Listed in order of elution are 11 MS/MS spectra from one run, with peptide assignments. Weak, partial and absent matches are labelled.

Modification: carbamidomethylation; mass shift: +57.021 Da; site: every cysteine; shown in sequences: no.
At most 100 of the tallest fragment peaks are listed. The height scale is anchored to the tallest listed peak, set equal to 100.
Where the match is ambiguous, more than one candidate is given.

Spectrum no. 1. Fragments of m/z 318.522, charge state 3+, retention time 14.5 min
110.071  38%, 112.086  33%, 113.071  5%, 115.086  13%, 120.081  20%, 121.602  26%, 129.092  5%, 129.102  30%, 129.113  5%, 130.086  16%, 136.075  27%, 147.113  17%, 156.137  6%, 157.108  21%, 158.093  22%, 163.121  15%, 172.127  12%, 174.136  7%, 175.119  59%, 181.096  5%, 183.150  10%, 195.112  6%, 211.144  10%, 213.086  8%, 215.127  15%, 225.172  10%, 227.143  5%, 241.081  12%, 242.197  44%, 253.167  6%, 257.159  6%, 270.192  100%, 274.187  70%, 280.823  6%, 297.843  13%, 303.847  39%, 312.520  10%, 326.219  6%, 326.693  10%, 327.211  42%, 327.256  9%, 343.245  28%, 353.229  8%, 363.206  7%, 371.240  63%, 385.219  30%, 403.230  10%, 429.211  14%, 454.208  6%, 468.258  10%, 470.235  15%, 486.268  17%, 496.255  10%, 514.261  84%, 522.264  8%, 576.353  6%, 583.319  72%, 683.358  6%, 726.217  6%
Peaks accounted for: 175.119 (y1 +R); 274.187 (y2 +V); 403.230 (y3 +E); 486.268 (y4 +T(-h2o)); 583.319 (y5 +P); 195.112 (y5+++); 270.192 (b2 +RL); 371.240 (b3 +T); 157.108 (y1-H2O); 158.093 (y1-NH3); 257.159 (y2-NH3); 385.219 (y3-H2O); 468.258 (y4-H2O); 253.167 (b2-NH3); 353.229 (b3-H2O); 129.113 (a1); 242.197 (a2); 343.245 (a3); 312.520 (p-H2O+++); 181.096 (internal PT(-h2o)); 213.086 (internal T(-h2o)E); 112.086 (imm(R-NH3))
Match: RLTPT(-h2o)EVR (confidence 85%)
Elemental formula: C41H72N14O12; Share of listed intensity explained: 52%; Protein: Proteasome subunit alpha type-2 (Psma2, P49722)

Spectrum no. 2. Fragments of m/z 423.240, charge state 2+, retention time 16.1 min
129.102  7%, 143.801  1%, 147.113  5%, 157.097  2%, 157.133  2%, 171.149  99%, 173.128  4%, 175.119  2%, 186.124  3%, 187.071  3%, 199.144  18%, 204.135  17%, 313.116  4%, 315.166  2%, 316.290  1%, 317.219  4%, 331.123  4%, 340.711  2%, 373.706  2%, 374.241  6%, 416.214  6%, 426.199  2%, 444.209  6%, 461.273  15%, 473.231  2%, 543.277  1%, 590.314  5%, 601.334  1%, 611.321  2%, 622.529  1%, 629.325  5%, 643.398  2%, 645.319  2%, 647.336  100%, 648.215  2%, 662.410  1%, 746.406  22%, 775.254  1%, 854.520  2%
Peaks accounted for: 147.113 (y1 +K); 204.135 (y2 +G); 317.219 (y3 +L); 374.241 (y4 +G); 461.273 (y5 +S); 590.314 (y6 +E); 647.336 (y7 +G); 746.406 (y8 +V); 373.706 (y8++); 199.144 (b2 +VV); 129.102 (y1-H2O); 186.124 (y2-H2O); 629.325 (y7-H2O); 315.166 (y7-H2O++); 171.149 (a2); 157.097 (internal VG); 187.071 (internal GE); 331.123 (internal GESG)
Match: VVGESGLGK (confidence 99%)
Elemental formula: C36H64N10O13; Share of listed intensity explained: 87%

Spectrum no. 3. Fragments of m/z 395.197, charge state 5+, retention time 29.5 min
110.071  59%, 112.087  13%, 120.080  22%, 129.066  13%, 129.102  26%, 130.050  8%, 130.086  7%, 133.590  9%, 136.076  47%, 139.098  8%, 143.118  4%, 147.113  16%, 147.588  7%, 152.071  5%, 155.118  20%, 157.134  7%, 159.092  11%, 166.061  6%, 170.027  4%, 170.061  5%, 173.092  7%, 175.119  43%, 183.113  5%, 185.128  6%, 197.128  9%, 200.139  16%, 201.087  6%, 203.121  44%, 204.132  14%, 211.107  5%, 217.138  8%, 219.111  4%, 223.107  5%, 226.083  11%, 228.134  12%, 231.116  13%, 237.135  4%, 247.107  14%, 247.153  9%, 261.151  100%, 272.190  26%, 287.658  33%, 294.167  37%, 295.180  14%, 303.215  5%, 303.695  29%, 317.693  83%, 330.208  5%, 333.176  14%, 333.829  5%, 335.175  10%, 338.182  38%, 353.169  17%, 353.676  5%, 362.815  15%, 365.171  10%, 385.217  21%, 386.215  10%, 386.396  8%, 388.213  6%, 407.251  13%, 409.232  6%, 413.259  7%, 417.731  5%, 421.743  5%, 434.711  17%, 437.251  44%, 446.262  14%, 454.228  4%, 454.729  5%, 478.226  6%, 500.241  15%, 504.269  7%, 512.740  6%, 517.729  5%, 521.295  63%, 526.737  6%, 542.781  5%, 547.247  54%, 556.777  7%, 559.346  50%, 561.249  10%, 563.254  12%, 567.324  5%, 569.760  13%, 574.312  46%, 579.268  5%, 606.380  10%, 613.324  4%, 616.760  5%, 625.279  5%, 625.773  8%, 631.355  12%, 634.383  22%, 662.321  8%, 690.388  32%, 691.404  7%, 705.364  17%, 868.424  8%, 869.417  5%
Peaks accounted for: 175.119 (y1 +R); 338.182 (y2 +Y); 437.251 (y3 +V); 574.312 (y4 +H); 287.658 (y4++); 868.424 (y6 +YM); 434.711 (y6++); 478.226 (y7++ +S); 512.740 (y8++ +S(-h2o)); 569.760 (y9++ +N); 294.167 (b2 +RH); 147.588 (b2++); 407.251 (b3 +L); 204.132 (b3++); 521.295 (b4 +N); 261.151 (b4++); 634.383 (b5 +L); 317.693 (b5++); 417.731 (b7++ +AE); 561.249 (y9-NH3++); 625.279 (y10-H2O++); 625.773 (y10-NH3++); 504.269 (b4-NH3); 606.380 (a5); 157.134 (internal LA-CO); 173.092 (internal AE-CO); 185.128 (internal LA); 200.139 (internal LN-CO); 201.087 (internal AE); 228.134 (internal LN); 237.135 (internal HV); 110.071 (imm(H)); 112.087 (imm(R-NH3)); 136.076 (imm(Y))
Match: RHLNLAENS(-h2o)SYMHVYR (confidence 75%) / RHLNLAENSS(-h2o)YMHVYR (confidence 10%)
Protein: Protein kinase C and casein kinase substrate in neurons protein 1 (Pacsin1, Q61644)

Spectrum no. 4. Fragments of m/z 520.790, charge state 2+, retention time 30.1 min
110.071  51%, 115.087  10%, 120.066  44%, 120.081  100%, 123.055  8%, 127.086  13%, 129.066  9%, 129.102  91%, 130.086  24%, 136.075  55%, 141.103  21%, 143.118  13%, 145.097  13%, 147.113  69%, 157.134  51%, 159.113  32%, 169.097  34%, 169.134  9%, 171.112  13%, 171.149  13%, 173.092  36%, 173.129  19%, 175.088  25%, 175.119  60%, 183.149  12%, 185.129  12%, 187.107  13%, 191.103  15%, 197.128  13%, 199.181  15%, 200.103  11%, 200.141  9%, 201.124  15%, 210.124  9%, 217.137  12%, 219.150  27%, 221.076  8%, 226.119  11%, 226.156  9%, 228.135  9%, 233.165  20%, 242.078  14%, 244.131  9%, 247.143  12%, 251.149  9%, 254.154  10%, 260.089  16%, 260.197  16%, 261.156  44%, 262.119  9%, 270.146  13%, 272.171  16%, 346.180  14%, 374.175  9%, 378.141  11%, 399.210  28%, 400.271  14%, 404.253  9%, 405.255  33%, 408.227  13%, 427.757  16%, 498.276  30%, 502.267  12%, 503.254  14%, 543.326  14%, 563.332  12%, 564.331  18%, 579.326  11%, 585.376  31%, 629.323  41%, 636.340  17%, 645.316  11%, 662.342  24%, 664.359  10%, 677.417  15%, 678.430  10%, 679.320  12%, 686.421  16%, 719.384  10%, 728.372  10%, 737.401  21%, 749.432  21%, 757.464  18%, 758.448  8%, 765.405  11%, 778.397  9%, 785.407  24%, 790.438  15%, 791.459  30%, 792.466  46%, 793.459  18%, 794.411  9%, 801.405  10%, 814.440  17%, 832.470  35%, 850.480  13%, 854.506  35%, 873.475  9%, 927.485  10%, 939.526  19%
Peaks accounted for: 120.066 (y1 +T); 191.103 (y2 +A); 927.485 (y10); 171.112 (b2 +LG); 579.326 (b6); 636.340 (b7 +G); 749.432 (b8 +L); 850.480 (b9 +T); 173.092 (y2-H2O); 254.154 (b3-H2O); 832.470 (b9-H2O); 143.118 (a2); 110.071 (imm(H))
Match: LGTLHGGLTAT (confidence 45%) / IGTLHGGLTAT (confidence 45%)

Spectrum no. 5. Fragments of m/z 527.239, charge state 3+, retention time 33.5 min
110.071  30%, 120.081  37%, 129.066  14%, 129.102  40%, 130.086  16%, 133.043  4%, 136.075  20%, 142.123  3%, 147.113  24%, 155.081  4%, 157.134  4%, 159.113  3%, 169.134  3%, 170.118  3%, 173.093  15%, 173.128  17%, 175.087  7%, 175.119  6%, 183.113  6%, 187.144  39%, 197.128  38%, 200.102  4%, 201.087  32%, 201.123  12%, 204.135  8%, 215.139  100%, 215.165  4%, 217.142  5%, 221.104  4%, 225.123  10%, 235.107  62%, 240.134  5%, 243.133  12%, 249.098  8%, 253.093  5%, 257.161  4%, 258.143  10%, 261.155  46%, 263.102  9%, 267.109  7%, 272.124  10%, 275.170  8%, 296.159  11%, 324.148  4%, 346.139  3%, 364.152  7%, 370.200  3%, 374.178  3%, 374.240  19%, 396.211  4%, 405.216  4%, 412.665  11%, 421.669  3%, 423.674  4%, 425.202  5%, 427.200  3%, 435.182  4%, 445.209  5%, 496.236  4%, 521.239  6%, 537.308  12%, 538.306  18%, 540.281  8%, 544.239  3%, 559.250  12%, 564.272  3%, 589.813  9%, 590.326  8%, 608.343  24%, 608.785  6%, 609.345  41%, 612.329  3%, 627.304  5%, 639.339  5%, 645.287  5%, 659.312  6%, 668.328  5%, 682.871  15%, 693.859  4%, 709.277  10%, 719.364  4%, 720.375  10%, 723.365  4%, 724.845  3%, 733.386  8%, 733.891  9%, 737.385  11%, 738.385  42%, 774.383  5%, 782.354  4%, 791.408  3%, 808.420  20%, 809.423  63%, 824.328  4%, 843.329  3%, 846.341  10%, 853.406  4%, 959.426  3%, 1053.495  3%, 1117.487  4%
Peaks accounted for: 147.113 (y1 +K); 275.170 (y2 +Q); 709.277 (y6); 846.341 (y7 +H); 423.674 (y7++); 959.426 (y8 +L); 1117.487 (y10 +SA); 559.250 (y10++); 608.785 (y11++ +V); 659.312 (y12++ +T); 263.102 (b2 +DF); 364.152 (b3 +T); 129.102 (y1-H2O); 130.086 (y1-NH3); 257.161 (y2-H2O); 258.143 (y2-NH3); 645.287 (y6-CH4SO); 1053.495 (y10-CH4SO); 346.139 (b3-H2O); 445.209 (b4-H2O); 235.107 (a2); 521.239 (p-H2O+++); 110.071 (imm(H)); 120.081 (imm(F))
Match: DFTVSALHGDM(ox)DQK (confidence 55%) / DFTVSALH(ox)GDMDQK (confidence 10%)

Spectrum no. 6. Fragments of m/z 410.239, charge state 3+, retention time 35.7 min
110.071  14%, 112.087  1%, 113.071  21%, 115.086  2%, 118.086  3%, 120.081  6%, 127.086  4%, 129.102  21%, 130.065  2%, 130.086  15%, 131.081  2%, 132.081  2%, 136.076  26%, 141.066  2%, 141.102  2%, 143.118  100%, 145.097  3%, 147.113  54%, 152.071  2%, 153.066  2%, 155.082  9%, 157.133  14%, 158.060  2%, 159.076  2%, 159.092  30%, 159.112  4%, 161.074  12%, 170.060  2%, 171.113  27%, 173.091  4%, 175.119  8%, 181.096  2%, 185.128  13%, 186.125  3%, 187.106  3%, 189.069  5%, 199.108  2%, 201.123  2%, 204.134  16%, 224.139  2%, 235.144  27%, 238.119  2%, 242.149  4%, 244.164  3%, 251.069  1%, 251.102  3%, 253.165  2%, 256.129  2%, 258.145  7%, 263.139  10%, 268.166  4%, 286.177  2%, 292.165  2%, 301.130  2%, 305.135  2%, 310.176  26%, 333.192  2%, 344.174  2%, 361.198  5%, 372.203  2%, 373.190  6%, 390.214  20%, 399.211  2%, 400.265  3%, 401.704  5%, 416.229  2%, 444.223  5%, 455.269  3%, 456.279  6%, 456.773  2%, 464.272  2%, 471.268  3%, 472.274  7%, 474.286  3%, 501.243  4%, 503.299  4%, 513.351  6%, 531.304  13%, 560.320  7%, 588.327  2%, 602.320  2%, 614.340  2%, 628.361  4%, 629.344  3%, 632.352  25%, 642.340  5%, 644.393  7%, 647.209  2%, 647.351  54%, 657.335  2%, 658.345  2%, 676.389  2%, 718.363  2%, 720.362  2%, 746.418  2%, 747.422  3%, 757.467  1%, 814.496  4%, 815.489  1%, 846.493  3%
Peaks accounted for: 147.113 (y1 +K); 244.164 (y2 +P); 400.265 (y3 +R); 513.351 (y4 +I); 676.389 (y5 +M(diox)); 846.493 (y7 +GL); 472.274 (y8++ +P); 185.128 (b2 +LA); 286.177 (b3 +T); 129.102 (y1-H2O); 130.086 (y1-NH3); 268.166 (b3-H2O); 157.133 (a2); 112.087 (imm(R-NH3))
Match: LATPGLM(diox)IRPK (confidence 35%)

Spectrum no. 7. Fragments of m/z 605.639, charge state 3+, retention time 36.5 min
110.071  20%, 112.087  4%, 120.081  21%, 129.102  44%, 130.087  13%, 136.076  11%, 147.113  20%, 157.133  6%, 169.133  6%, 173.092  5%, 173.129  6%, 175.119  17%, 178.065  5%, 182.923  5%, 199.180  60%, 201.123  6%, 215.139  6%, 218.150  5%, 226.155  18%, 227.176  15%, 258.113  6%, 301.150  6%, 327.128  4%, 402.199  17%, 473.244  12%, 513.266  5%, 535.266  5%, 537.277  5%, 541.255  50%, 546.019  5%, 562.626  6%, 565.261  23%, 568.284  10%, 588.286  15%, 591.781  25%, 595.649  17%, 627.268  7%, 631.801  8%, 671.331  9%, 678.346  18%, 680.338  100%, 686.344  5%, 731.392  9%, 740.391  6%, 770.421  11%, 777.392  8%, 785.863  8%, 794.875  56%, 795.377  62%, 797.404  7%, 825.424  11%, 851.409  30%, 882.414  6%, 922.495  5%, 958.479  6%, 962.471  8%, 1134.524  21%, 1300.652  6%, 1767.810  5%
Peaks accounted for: 147.113 (y1 +K); 301.150 (y3 +N(-nh3)G); 402.199 (y4 +T); 565.261 (y5 +Y); 678.346 (y6 +L); 825.424 (y7 +F); 962.471 (y8 +H); 1134.524 (y10 +GD); 680.338 (y12++ +PK); 794.875 (y15++ +GGD); 851.409 (y16++ +L); 227.176 (b2 +IL); 129.102 (y1-H2O); 130.087 (y1-NH3); 671.331 (y12-H2O++); 785.863 (y15-H2O++); 199.180 (a2); 226.155 (internal PK); 327.128 (internal GGDP); 535.266 (internal PKGDH); 110.071 (imm(H)); 120.081 (imm(F)); 136.076 (imm(Y)); 795.377 (y15++ isotope)
Match: ILGGDPKGDHFLYTN(-nh3)GK (confidence 70%)

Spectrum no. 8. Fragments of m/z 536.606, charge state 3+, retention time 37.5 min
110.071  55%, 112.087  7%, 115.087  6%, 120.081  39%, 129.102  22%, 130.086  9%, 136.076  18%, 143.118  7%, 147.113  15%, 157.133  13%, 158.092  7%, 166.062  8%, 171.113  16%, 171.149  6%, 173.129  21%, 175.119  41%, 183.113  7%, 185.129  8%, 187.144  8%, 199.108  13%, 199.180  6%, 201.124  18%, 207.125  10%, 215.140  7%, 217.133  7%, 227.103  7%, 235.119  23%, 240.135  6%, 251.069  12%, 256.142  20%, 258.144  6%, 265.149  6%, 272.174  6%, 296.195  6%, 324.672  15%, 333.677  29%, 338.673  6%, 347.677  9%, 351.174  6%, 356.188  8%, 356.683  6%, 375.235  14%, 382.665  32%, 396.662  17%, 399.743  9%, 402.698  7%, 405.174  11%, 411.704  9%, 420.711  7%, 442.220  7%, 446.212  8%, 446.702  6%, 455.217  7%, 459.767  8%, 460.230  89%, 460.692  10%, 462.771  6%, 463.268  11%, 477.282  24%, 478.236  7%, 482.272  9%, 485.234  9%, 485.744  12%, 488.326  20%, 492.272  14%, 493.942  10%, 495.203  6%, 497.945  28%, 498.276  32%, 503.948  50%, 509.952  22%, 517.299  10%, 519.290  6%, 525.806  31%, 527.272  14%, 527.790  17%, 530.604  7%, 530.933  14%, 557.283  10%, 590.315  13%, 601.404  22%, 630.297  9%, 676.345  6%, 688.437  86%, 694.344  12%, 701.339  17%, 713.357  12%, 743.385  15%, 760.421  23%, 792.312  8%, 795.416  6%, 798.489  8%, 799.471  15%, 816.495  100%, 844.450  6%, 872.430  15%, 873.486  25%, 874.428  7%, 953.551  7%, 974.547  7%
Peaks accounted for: 175.119 (y1 +R); 375.235 (y3 +SI); 601.404 (y5 +LL); 688.437 (y6 +S); 816.495 (y7 +Q); 953.551 (y8 +H); 477.282 (y8++); 525.806 (y9++ +P); 792.312 (b6); 396.662 (b6++); 460.692 (b7++ +Q); 158.092 (y1-NH3); 798.489 (y7-H2O); 799.471 (y7-NH3); 399.743 (y7-H2O++); 517.299 (y9-NH3++); 460.230 (b4-H3PO4); 557.283 (b5-H3PO4); 694.344 (b6-H3PO4); 347.677 (b6-H3PO4++); 411.704 (b7-H3PO4++); 455.217 (b8-H3PO4++); 495.203 (b8-H2O++); 503.948 (p-H3PO4+++); 530.604 (p-H2O+++); 530.933 (p-NH3+++); 173.129 (internal SL-CO); 183.113 (internal SL-H2O); 201.124 (internal SL); 207.125 (internal PH-CO); 235.119 (internal PH); 110.071 (imm(H)); 112.087 (imm(R-NH3)); 120.081 (imm(F))
Match: RFSS(ph)PHQSLLSIR (confidence 65%) / RFS(ph)SPHQSLLSIR (confidence 30%)

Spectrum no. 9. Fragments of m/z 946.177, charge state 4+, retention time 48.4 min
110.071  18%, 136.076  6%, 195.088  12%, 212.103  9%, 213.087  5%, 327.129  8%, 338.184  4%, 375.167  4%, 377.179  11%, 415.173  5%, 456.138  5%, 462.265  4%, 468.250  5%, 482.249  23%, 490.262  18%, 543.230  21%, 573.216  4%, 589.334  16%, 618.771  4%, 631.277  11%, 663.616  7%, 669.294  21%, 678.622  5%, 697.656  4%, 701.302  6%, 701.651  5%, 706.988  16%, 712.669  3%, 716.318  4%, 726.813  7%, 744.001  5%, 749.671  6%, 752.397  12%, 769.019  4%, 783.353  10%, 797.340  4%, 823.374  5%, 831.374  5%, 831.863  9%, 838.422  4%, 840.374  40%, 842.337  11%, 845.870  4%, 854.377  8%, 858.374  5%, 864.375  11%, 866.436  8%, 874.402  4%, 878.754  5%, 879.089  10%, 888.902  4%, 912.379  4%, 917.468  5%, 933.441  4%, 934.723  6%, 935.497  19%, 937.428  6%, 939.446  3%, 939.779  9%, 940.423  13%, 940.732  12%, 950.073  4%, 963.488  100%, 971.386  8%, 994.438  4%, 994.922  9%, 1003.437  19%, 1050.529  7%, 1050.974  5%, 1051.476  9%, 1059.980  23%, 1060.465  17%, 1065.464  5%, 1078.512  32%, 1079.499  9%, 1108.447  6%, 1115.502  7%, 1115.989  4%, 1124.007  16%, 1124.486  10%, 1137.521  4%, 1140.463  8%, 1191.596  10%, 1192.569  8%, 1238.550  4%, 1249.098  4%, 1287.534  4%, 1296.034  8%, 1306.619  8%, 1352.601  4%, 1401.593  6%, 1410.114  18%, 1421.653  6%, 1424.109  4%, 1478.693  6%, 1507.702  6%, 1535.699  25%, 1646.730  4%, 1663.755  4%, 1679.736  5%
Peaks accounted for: 377.179 (y3 +SS(fo)R); 490.262 (y4 +L); 589.334 (y5 +V); 752.397 (y6 +Y); 866.436 (y7 +N); 963.488 (y8 +P); 482.249 (y8++); 1078.512 (y9 +D); 1191.596 (y10 +L); 1306.619 (y11 +D); 1421.653 (y12 +D); 1478.693 (y13 +G); 1535.699 (y14 +G); 1663.755 (y15 +Q); 195.088 (b2 +HG); 415.173 (b4 +GY); 543.230 (b5 +Q); 842.337 (b8 +PSD); 971.386 (b9 +E); 1108.447 (b10 +H); 618.771 (b11++ +K); 669.294 (b12++ +T); 726.813 (b13++ +D); 783.353 (b14++ +L); 1679.736 (b15 +N); 840.374 (b15++); 888.902 (b16++ +P); 631.277 (b17+++ +D); 1003.437 (b18++ +N); 1059.980 (b19++ +L); 706.988 (b19+++); 1124.007 (b20++ +Q); 749.671 (b20+++); 1238.550 (b23++ +GGD); 864.375 (b24+++ +D); 1352.601 (b25++ +L); 1410.114 (b26++ +D); 1646.730 (b30++); 823.374 (y15-H2O++); 937.428 (y17-NH3++); 831.374 (b15-H2O++); 831.863 (b15-NH3++); 994.438 (b18-H2O++); 994.922 (b18-NH3++); 1050.974 (b19-H2O++); 1051.476 (b19-NH3++); 1115.502 (b20-NH3++); 1287.534 (b24-NH3++); 1401.593 (b26-NH3++); 212.103 (internal NP); 213.087 (internal PD); 327.129 (internal NPD); 375.167 (internal PNY); 110.071 (imm(H)); 136.076 (imm(Y))
Match: HGGYQPSDEHKTDLNPDNLQGGDDLDPNYVLSS(fo)R (confidence 45%) / HGGYQPSDEHKTDLNPDNLQGGDDLDPNYVLS(fo)SR (confidence 45%)
Protein: Creatine kinase B-type (Ckb, Q04447)

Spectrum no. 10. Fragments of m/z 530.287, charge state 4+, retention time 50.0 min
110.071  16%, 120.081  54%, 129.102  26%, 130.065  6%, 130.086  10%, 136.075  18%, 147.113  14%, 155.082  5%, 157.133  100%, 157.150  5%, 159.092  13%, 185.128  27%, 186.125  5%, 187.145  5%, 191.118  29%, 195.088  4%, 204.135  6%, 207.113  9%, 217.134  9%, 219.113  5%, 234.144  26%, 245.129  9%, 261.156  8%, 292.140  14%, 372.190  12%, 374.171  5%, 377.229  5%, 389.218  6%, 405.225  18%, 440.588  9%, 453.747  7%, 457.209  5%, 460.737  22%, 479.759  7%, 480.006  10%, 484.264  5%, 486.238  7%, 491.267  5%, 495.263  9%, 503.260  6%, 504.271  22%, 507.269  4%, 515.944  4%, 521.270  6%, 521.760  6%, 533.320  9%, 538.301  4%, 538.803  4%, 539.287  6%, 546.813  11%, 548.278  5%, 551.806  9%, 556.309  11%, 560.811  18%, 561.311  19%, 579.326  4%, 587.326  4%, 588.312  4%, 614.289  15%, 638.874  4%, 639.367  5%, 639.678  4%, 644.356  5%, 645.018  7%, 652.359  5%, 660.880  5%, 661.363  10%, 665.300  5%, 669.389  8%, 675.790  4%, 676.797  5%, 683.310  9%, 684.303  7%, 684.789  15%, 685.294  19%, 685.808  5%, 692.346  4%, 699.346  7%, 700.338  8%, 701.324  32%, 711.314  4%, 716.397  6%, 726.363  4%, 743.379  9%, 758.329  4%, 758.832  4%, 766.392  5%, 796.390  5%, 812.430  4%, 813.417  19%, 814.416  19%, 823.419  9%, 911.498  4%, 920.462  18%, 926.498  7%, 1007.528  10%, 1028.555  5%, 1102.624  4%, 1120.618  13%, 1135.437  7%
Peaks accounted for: none
Match: no reliable match

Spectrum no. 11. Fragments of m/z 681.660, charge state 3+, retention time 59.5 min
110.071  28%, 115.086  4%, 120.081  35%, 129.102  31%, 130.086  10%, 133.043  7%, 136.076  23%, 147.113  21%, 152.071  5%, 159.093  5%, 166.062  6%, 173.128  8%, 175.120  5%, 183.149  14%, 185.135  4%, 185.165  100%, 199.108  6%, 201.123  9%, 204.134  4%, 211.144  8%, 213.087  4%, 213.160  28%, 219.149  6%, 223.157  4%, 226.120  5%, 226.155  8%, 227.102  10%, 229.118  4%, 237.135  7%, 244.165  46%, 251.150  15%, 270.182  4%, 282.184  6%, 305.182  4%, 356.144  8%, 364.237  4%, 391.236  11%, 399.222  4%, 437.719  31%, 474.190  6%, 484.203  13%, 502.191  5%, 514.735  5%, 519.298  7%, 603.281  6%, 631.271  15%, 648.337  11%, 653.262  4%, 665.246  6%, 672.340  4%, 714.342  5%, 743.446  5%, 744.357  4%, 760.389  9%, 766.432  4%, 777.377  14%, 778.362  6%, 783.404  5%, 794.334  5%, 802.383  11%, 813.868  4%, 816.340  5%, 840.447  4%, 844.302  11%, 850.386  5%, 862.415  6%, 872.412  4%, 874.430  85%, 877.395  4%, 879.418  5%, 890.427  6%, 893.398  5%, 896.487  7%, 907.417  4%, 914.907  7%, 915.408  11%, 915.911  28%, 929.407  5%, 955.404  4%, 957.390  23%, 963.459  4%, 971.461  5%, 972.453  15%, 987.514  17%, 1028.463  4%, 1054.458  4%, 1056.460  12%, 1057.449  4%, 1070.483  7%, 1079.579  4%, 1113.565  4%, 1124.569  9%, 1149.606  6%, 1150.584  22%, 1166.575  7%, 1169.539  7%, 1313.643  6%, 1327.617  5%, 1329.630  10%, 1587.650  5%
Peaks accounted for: 147.113 (y1 +K); 244.165 (y2 +P); 391.236 (y3 +F); 519.298 (y4 +Q); 648.337 (y5 +E); 777.377 (y6 +E); 874.430 (y7 +P); 437.719 (y7++); 987.514 (y8 +L); 1150.584 (y9 +Y); 1313.643 (y10 +Y); 813.868 (y12++ +CH(ox)); 915.911 (y14++ +GF); 972.453 (y15++ +L); 213.160 (b2 +VL); 270.182 (b3 +G); 893.398 (b7); 1056.460 (b8 +Y); 1169.539 (b9 +L); 129.102 (y1-H2O); 130.086 (y1-NH3); 226.155 (y2-H2O); 185.165 (a2); 1028.463 (a8); 183.149 (internal LP-CO); 199.108 (internal PE-CO); 211.144 (internal LP); 227.102 (internal PE); 356.144 (internal PEE); 484.203 (internal PEEQ); 631.271 (internal PEEQF); 110.071 (imm(H)); 120.081 (imm(F)); 133.043 (imm(C(cam))); 136.076 (imm(Y))
Match: VLGFCH(ox)YYLPEEQFPK (confidence 70%)

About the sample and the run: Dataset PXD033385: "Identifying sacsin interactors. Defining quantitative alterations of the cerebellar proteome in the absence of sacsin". Species listed for the study: Homo sapiens and Mus musculus. The sample: strain: C57BL/6; material: cerebellum; genotype: Sacs knockout; extract: whole tissue lysate (8 M urea); method: Orbitrap Exploris 480. Enzyme used for proteolysis: trypsin. Fragmentation by HCD.